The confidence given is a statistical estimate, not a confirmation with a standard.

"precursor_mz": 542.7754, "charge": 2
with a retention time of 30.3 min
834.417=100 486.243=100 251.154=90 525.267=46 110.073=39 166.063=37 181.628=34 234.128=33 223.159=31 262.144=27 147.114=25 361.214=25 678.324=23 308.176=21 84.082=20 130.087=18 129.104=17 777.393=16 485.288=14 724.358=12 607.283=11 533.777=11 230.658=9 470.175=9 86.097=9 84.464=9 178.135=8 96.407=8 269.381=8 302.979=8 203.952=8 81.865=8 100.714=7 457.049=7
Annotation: 834.42 is y8, 486.24 is y9++, 251.15 is b2, 110.07 is immonium H, 223.16 is a2, 262.14 is y2, 147.11 is y1, 361.21 is y3, 678.32 is y6, 308.18 is b3, 84.08 is immonium K-NH3, 130.09 is y1-NH3, 129.10 is y1-H2O, 777.39 is y7, 724.36 is b7, 607.28 is y5, 533.78 is parent-H2O++, 86.10 is immonium L/I
Putative peptide: LHGVAMDVDK
Confidence in the match: high, 99%
Other possibilities: none
Formula: C46H77N13O15S
Bond coverage: 8 of 9
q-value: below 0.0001

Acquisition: The sample material stems from Arabidopsis thaliana. Conditions of this sample: genotype: DCS2 overexpression (YFP tag); treatment: immunoprecipitation bait DCS2 (YFP tag). Digestion enzyme: trypsin. Acquisition details: instrument Orbitrap Fusion, fragmentation HCD.